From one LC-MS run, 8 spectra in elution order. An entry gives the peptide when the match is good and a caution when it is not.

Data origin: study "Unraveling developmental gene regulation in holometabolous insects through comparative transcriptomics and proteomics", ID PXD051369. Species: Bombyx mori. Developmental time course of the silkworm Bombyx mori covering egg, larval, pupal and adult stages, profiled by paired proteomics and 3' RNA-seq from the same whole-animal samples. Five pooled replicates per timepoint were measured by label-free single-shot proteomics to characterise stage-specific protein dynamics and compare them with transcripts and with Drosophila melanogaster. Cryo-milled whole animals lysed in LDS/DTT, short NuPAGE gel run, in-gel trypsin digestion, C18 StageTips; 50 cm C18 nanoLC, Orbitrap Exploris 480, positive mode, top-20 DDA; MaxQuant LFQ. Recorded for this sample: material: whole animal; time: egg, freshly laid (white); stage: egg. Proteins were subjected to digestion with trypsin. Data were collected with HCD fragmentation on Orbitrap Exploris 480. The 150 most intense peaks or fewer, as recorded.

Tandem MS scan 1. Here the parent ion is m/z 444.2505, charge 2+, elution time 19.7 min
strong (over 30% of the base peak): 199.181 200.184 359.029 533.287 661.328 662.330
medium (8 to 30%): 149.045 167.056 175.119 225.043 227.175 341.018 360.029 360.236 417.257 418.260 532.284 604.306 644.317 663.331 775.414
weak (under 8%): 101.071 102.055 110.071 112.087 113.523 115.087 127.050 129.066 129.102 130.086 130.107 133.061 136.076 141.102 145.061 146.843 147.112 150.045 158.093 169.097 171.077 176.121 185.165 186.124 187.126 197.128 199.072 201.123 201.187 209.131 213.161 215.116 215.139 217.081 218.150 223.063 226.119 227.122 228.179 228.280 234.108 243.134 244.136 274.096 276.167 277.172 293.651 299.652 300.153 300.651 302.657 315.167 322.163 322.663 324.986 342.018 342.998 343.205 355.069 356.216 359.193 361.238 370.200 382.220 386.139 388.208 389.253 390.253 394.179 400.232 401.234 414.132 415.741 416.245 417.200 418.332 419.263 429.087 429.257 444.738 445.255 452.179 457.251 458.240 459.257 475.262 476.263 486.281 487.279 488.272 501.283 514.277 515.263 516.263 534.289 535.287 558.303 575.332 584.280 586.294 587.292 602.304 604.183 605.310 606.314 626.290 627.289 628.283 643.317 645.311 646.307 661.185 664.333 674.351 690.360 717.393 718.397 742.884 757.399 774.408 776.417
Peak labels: 102.055 immonium E, 112.087 immonium R-NH3, 158.093 y1-NH3, 175.119 y1, 176.121 y1 13C, 199.181 a2, 200.184 a2 13C, 201.187 a2 13C2, 227.175 b2, 322.163 y5-H2O(2+), 356.216 b3, 400.232 y3-NH3, 417.257 y3, 514.277 y4-H2O, 532.284 y4, 643.317 y5-H2O, 661.328 y5, 774.408 y6
Assignment: ILEN[Deamidated]KNR
Probability correct: 98%
Mods: deamidation on N4; Theoretical neutral mass: 886.4872 Da; Precursor mass error: -0.9 ppm; Intensity explained: 32%; Bond coverage: 5 of 6; Measured neutral mass: 886.486 Da

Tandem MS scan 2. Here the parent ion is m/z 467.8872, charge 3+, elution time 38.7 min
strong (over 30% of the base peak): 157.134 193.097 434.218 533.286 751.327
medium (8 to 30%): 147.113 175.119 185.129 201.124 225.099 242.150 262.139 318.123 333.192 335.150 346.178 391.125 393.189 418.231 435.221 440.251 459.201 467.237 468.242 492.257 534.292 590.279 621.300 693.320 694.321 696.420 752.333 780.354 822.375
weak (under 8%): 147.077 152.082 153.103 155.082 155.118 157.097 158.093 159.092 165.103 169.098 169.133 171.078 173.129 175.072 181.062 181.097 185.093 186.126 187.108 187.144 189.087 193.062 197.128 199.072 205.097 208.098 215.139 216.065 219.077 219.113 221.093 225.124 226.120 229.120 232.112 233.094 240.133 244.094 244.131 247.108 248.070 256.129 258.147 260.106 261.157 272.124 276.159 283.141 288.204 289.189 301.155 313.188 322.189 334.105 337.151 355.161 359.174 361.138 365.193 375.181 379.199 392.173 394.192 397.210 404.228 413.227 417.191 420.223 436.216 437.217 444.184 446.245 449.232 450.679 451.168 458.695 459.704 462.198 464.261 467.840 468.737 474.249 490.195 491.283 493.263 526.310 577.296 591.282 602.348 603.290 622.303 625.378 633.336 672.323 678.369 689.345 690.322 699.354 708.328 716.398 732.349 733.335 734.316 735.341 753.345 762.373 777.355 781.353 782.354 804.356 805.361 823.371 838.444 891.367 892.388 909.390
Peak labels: 158.093 y1-NH3, 175.119 y1, 225.099 b2, 256.129 internal-SPA, 318.123 y2-NH3, 335.150 y2, 359.174 internal-C[Carbamidomethyl]VV, 365.193 a4, 375.181 b4-H2O, 393.189 b4, 394.192 b4 13C, 397.210 internal-PAVE, 417.191 y3-NH3, 434.218 y3, 435.221 y3 13C, 464.261 a5, 474.249 b5-H2O, 492.257 b5, 493.263 b5 13C, 533.286 y4, 534.292 y4 13C, 603.290 b6-H2O, 621.300 b6, 622.303 b6 13C, 690.322 b7-H2O, 693.320 y5, 694.321 y5 13C, 708.328 b7, 780.354 y6, 781.353 y6 13C, 782.354 y6 13C2, 909.390 y7
Assignment: HSPAVESC[Carbamidomethyl]VVC[Carbamidomethyl]R via the M+1 peak
Probability correct: 99%
Mods: carbamidomethylation on C8 and carbamidomethylation on C11; Theoretical neutral mass: 1399.6337 Da; Intensity explained: 31%; Bond coverage: 9 of 11; Measured neutral mass: 1400.640 Da (M+1 peak)

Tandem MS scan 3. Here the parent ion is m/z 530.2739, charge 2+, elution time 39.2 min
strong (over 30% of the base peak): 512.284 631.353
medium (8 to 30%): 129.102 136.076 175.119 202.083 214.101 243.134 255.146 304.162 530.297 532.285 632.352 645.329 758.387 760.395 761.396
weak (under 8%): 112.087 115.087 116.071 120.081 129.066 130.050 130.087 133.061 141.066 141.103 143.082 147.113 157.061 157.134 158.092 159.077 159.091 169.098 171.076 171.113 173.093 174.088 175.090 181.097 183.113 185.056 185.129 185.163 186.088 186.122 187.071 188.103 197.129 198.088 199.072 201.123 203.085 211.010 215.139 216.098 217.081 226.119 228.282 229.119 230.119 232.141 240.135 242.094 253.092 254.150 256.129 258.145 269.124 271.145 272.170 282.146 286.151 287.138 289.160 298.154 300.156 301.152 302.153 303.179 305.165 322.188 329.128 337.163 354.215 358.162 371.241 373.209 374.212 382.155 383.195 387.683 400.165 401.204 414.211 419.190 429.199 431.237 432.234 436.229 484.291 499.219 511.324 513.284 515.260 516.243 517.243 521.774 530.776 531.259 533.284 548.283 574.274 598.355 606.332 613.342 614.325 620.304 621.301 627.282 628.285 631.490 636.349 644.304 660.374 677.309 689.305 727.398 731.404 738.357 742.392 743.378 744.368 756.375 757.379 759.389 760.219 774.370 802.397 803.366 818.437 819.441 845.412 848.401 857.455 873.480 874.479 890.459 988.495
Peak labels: 112.087 immonium R-NH3, 158.092 y1-NH3, 159.077 a2, 175.119 y1, 187.071 b2, 282.146 b3-H2O, 286.151 y2-NH3, 300.156 b3, 303.179 y2, 358.162 internal-N[Deamidated]LE, 401.204 a4, 414.211 y3-NH3, 429.199 b4, 431.237 y3, 515.260 y4-NH3, 532.285 y4, 533.284 y4 13C, 613.342 y5-H2O, 614.325 y5-NH3, 631.353 y5, 632.352 y5 13C, 742.392 y6-H2O, 757.379 b7, 760.395 y6, 761.396 y6 13C, 873.480 y7, 874.479 y7 13C
Assignment: AN[Deamidated]LEVTQQR
Probability correct: 98%
Mods: deamidation on N2; Theoretical neutral mass: 1058.5356 Da; Precursor mass error: -2.3 ppm; Intensity explained: 28%; Bond coverage: 7 of 8; Measured neutral mass: 1058.533 Da

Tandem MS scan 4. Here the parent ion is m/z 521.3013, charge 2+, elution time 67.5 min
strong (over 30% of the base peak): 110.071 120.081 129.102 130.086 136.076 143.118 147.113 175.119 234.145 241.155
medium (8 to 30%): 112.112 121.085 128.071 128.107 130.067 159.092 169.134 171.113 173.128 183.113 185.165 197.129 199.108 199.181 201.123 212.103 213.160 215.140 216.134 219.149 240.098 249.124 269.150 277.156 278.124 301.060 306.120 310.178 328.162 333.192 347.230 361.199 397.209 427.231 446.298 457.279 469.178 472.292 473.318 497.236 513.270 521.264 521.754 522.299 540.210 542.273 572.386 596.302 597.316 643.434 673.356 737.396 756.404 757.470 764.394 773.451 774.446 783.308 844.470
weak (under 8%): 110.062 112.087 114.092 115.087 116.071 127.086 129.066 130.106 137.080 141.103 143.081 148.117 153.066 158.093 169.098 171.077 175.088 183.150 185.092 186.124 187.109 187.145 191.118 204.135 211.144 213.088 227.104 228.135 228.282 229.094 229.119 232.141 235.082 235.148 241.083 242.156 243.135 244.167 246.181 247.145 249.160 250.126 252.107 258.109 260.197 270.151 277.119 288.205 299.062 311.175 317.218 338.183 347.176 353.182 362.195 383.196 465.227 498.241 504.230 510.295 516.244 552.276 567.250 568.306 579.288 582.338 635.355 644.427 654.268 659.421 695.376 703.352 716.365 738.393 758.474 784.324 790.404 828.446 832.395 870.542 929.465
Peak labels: 112.112 a1, 129.102 y1-H2O, 130.086 y1-NH3, 130.106 y1-H2O 13C, 147.113 y1, 148.117 y1 13C, 215.140 y4-NH3(2+), 216.134 y2-H2O, 234.145 y2, 235.148 y2 13C, 241.155 a2, 242.156 a2 13C, 269.150 b2, 270.151 b2 13C, 328.162 internal-NNV, 347.230 y3, 383.196 b3, 427.231 internal-NNVV, 446.298 y4, 497.236 b4, 498.241 b4 13C, 568.306 a5, 596.302 b5, 695.376 b6, 773.451 y7
Assignment: [Delta:H(2)C(2)]-LENNVVLSK
Probability correct: 90%
Mods: an acetaldehyde adduct on the N-terminus; Theoretical neutral mass: 1040.5866 Da; Precursor mass error: +1.4 ppm; Intensity explained: 32%; Bond coverage: 7 of 8; Measured neutral mass: 1040.588 Da

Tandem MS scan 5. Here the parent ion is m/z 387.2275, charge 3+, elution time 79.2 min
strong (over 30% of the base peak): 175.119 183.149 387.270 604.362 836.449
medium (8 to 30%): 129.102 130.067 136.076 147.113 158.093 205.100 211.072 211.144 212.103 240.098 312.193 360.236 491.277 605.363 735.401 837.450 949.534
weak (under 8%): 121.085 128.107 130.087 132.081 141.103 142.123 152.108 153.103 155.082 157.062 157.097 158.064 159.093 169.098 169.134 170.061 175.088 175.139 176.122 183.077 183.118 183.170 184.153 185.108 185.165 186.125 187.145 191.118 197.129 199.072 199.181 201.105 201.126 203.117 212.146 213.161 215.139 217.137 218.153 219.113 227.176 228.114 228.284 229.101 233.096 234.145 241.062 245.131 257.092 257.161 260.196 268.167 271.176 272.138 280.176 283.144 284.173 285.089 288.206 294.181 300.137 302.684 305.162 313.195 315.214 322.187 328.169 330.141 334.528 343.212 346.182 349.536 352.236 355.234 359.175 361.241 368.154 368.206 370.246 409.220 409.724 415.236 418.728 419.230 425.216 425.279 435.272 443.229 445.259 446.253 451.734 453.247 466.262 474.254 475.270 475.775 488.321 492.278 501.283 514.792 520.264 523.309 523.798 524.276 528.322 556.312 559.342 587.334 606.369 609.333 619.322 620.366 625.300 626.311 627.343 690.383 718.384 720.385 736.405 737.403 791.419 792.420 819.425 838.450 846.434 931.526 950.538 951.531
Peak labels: 158.093 y1-NH3, 175.119 y1, 176.122 y1 13C, 183.149 a2, 184.153 a2 13C, 187.145 internal-LT-CO, 197.129 internal-LT-H2O, 205.100 internal-TM-CO, 211.144 b2, 212.146 b2 13C, 215.139 internal-LT, 217.137 internal-ML-CO, 233.096 internal-TM, 245.131 internal-ML, 294.181 internal-PLT-H2O, 302.684 y4(2+), 312.193 internal-PLT, 313.195 internal-PLT 13C, 328.169 internal-LTM-H2O, 343.212 y2-NH3, 346.182 internal-LTM, 349.536 y8(3+), 360.236 y2, 361.241 y2 13C, 368.206 y5(2+), 418.728 y6(2+), 419.230 y6(2+) 13C, 425.279 b4, 443.229 internal-PLTM, 466.262 y7-H2O(2+), 474.254 y3-NH3, 475.270 y7(2+), 475.775 y7(2+) 13C, 491.277 y3, 492.278 y3 13C, 514.792 y8-H2O(2+), 523.798 y8(2+), 528.322 a5, 556.312 b5, 587.334 y4-NH3, 604.362 y4, 605.363 y4 13C, 606.369 y4 13C2, 735.401 y5, 736.405 y5 13C, 737.403 y5 13C2, 819.425 y6-NH3, 836.449 y6, 837.450 y6 13C, 838.450 y6 13C2, 931.526 y7-H2O, 949.534 y7, 950.538 y7 13C
Assignment: IPLTMLMK[Carbamidomethyl]R
Probability correct: 75%
Other possibilities: none of these (25%)
Measured neutral mass: 1158.661 Da

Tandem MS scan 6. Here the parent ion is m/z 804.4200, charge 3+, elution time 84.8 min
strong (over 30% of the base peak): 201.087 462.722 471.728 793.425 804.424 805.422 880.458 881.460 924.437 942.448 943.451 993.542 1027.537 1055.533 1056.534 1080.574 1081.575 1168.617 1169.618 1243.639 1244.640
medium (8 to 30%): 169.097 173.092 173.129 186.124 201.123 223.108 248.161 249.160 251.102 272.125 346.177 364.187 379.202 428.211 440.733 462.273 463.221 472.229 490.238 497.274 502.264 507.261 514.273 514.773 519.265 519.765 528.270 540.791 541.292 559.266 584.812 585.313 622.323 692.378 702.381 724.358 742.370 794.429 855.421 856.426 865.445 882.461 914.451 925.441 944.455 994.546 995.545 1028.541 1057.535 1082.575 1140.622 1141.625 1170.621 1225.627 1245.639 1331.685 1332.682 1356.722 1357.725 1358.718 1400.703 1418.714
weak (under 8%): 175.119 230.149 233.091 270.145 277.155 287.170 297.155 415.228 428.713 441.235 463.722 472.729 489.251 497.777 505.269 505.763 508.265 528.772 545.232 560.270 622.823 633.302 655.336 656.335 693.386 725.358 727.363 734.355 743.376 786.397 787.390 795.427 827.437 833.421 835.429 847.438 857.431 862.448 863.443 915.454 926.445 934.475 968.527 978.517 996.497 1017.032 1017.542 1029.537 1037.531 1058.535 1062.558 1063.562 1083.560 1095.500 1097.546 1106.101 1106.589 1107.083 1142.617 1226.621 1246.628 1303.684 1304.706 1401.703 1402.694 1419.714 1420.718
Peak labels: 169.097 internal-PA, 173.092 a2, 173.129 internal-SI-CO, 201.087 b2, 201.123 internal-SI, 223.108 internal-YS-CO, 230.149 y2-H2O, 233.091 internal-YS-H2O, 248.161 y2, 249.160 internal-LY-CO, 251.102 internal-YS, 272.125 b3, 277.155 internal-LY, 287.170 internal-TK[Carbamidomethyl], 297.155 internal-PAQ, 346.177 internal-LYS-H2O, 364.187 internal-LYS, 379.202 y3, 415.228 internal-TK[Carbamidomethyl]Q, 428.211 b8(2+), 428.713 b8(2+) 13C, 440.733 y7(2+), 441.235 y7(2+) 13C, 462.722 b9-H2O(2+), 463.221 b9-H2O(2+) 13C, 463.722 b9-H2O(2+) 13C2, 471.728 b9(2+), 472.229 b9(2+) 13C, 472.729 b9(2+) 13C2, 489.251 y4-H2O, 490.238 y4-NH3, 497.274 y8(2+), 497.777 y8(2+) 13C, 502.264 internal-STK[Carbamidomethyl]Q, 507.261 y4, 508.265 y4 13C, 519.265 b10-H2O(2+), 519.765 b10-H2O(2+) 13C, 528.270 b10(2+), 528.772 b10(2+) 13C, 540.791 y9(2+), 541.292 y9(2+) 13C, 559.266 b5, 560.270 b5 13C, 584.812 b11(2+), 585.313 b11(2+) 13C, 622.323 y10(2+), 622.823 y10(2+) 13C, 692.378 y5, 693.386 y5 13C, 727.363 b7, 793.425 y6, 794.429 y6 13C, 795.427 y6 13C2, 804.424 prec(3+), 855.421 b8, 856.426 b8 13C, 857.431 b8 13C2, 862.448 y7-H2O, 880.458 y7, 881.460 y7 13C, 882.461 y7 13C2, 914.451 a9, 915.454 a9 13C, 924.437 b9-H2O, 925.441 b9-H2O 13C, 926.445 b9-H2O 13C2, 942.448 b9, 943.451 b9 13C, 944.455 b9 13C2, 993.542 y8, 994.546 y8 13C, 995.545 y8 13C2, 1017.032 b18(2+), 1017.542 b18(2+) 13C, 1027.537 a10, 1028.541 a10 13C, 1029.537 a10 13C2, 1037.531 b10-H2O, 1055.533 b10, 1056.534 b10 13C, 1057.535 b10 13C2, 1058.535 b10 13C3, 1062.558 y9-H2O, 1063.562 y9-H2O 13C, 1080.574 y9, 1081.575 y9 13C, 1082.575 y9 13C2, 1140.622 a11, 1141.625 a11 13C, 1168.617 b11, 1169.618 b11 13C, 1170.621 b11 13C2, 1225.627 y10-H2O, 1226.621 y10-H2O 13C, 1243.639 y10, 1244.640 y10 13C, 1245.639 y10 13C2, 1303.684 a12, 1331.685 b12, 1332.682 b12 13C, 1356.722 y11, 1357.725 y11 13C, 1358.718 y11 13C2, 1400.703 b13-H2O, 1401.703 b13-H2O 13C, 1418.714 b13, 1419.714 b13 13C, 1420.718 b13 13C2
Assignment: AEAMRPAQSILYSLSTK[Carbamidomethyl]QMTK
Probability correct: 90%
Mods: carbamidomethylation on K17; Theoretical neutral mass: 2410.2349 Da; Precursor mass error: +1.4 ppm; Intensity explained: 87%; Bond coverage: 16 of 20; Measured neutral mass: 2410.238 Da

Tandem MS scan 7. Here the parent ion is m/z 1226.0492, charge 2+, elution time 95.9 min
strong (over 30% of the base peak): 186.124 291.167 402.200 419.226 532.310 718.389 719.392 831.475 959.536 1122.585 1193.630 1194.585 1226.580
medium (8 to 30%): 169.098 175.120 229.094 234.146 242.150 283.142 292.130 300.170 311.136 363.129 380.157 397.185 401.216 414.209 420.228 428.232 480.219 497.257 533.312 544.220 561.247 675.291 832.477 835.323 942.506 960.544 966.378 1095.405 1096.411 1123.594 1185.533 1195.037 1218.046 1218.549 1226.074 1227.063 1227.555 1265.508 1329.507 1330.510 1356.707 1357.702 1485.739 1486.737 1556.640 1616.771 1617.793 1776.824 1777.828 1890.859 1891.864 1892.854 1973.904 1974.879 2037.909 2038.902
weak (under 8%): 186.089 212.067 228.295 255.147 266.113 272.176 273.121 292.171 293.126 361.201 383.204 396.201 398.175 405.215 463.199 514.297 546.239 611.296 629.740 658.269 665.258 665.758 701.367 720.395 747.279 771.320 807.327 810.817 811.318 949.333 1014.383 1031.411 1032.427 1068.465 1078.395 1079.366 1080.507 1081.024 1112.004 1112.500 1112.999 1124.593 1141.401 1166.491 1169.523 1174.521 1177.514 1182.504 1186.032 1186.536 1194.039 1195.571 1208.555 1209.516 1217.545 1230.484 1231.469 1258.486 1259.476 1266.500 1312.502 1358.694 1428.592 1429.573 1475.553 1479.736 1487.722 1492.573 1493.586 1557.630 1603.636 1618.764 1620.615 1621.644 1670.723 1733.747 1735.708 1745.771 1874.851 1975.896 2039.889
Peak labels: 186.089 internal-QG, 212.067 b2-NH3, 229.094 b2, 234.146 y2, 242.150 internal-QL, 273.121 internal-QGS, 291.167 y3, 292.130 internal-YQ, 292.171 y3 13C, 300.170 internal-NK[Carbamidomethyl], 396.201 b3-H2O, 397.185 b3-NH3, 398.175 internal-YAY, 401.216 y4-H2O, 402.200 y4-NH3, 405.215 internal-YQL, 414.209 b3, 419.226 y4, 420.228 y4 13C, 428.232 internal-QLW, 514.297 y5-H2O, 532.310 y5, 533.312 y5 13C, 544.220 b4-NH3, 561.247 b4, 611.296 b5-CH4SO, 629.740 b9(2+), 658.269 b5-NH3, 665.258 b10(2+), 665.758 b10(2+) 13C, 675.291 b5, 701.367 y6-NH3, 718.389 y6, 719.392 y6 13C, 720.395 y6 13C2, 771.320 b6-CH4SO, 807.327 a6, 810.817 b12(2+), 811.318 b12(2+) 13C, 831.475 y7, 832.477 y7 13C, 835.323 b6, 942.506 y8-NH3, 949.333 b7-NH3, 959.536 y8, 960.544 y8 13C, 1031.411 b8-CH4SO, 1095.405 b8, 1096.411 b8 13C, 1112.004 y17(2+), 1112.500 y17(2+) 13C, 1112.999 y17(2+) 13C2, 1122.585 y9, 1123.594 y9 13C, 1124.593 y9 13C2, 1193.630 y10, 1217.545 prec-NH3(2+), 1218.046 prec-NH3(2+) 13C, 1218.549 prec-NH3(2+) 13C2, 1258.486 b9, 1265.508 b10-CH4SO, 1266.500 b10-CH4SO 13C, 1329.507 b10, 1330.510 b10 13C, 1356.707 y11, 1357.702 y11 13C, 1358.694 y11 13C2, 1475.553 b11-NH3, 1485.739 y12, 1486.737 y12 13C, 1492.573 b11, 1493.586 b11 13C, 1556.640 b12-CH4SO, 1557.630 b12-CH4SO 13C, 1616.771 y13, 1620.615 b12, 1776.824 y14, 1777.828 y14 13C, 1890.859 y15, 1891.864 y15 13C, 1892.854 y15 13C2, 1973.904 y16-CH4SO, 2037.909 y16, 2038.902 y16 13C, 2039.889 y16 13C2
Assignment: NNK[Carbamidomethyl]M[Oxidation]NC[Carbamidomethyl]MEYAYQLWLQGSK
Probability correct: 90%
Mods: carbamidomethylation on K3, oxidation on M4 and carbamidomethylation on C6; Theoretical neutral mass: 2450.0817 Da; Precursor mass error: +0.9 ppm; Intensity explained: 68%; Bond coverage: 16 of 18; Measured neutral mass: 2450.084 Da

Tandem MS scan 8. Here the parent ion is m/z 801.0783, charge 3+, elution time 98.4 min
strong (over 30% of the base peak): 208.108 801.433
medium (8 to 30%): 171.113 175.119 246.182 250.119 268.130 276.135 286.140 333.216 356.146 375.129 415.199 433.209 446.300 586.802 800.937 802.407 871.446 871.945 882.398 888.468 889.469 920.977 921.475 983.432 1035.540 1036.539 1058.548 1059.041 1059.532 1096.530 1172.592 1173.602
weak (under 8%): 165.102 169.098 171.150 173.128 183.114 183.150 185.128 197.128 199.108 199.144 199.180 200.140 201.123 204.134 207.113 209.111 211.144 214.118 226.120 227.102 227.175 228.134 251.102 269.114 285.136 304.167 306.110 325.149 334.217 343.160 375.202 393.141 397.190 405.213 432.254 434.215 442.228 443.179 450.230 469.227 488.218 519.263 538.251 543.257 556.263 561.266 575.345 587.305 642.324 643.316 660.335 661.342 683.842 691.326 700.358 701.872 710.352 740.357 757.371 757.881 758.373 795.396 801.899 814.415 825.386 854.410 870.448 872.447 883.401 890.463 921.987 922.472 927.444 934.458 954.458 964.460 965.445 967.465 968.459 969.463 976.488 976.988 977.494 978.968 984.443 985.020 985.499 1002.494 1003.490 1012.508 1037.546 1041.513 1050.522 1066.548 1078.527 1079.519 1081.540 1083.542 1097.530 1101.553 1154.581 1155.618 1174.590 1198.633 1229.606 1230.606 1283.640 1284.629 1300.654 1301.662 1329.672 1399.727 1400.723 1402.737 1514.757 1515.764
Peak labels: 173.128 internal-IS-CO, 183.114 internal-IS-H2O, 199.108 internal-PE-CO, 200.140 internal-QV-CO, 201.123 internal-IS, 214.118 internal-VN, 227.102 internal-PE, 228.134 internal-QV, 246.182 y2, 268.130 b2-H2O, 269.114 b2-NH3, 276.135 internal-FQ, 285.136 internal-HF, 286.140 b2, 333.216 y3, 334.217 y3 13C, 343.160 internal-NLD, 356.146 internal-PEE, 375.202 internal-FQV, 405.213 a3, 415.199 b3-H2O, 433.209 b3, 434.215 b3 13C, 442.228 internal-VNLD, 443.179 internal-SPEE, 446.300 y4, 469.227 internal-PEEI, 543.257 b4-H2O, 556.263 internal-PEEIS, 561.266 b4, 575.345 y5, 586.802 y10(2+), 587.305 y10(2+) 13C, 642.324 b5-H2O, 643.316 b5-NH3, 660.335 b5, 661.342 b5 13C, 683.842 b11(2+), 700.358 y12(2+), 757.371 b12(2+), 795.396 prec-NH3(3+), 814.415 y14(2+), 870.448 b7-NH3, 871.446 y15(2+), 871.945 y15(2+) 13C, 872.447 y15(2+) 13C2, 888.468 y8, 889.469 y8 13C, 920.977 y16(2+), 921.475 y16(2+) 13C, 976.488 y17-NH3(2+), 976.988 y17-NH3(2+) 13C, 977.494 y17-NH3(2+) 13C2, 985.020 y17(2+), 1002.494 b8, 1003.490 b8 13C, 1035.540 y9, 1036.539 y9 13C, 1037.546 y9 13C2, 1058.548 y18(2+), 1059.041 y18(2+) 13C, 1078.527 b18(2+), 1083.542 b9-H2O, 1101.553 b9, 1154.581 y10-H2O, 1172.592 y10, 1173.602 y10 13C, 1229.606 b10, 1230.606 b10 13C, 1283.640 y11-NH3, 1300.654 y11, 1301.662 y11 13C, 1399.727 y12, 1400.723 y12 13C, 1514.757 y13, 1515.764 y13 13C
Assignment: [Acetyl]-DKFQVNLDVQHFSPEEISVK
Probability correct: 90%
Mods: acetylation on the N-terminus; Theoretical neutral mass: 2400.1961 Da; Precursor mass error: +7.0 ppm; Intensity explained: 51%; Bond coverage: 15 of 19; Measured neutral mass: 2400.213 Da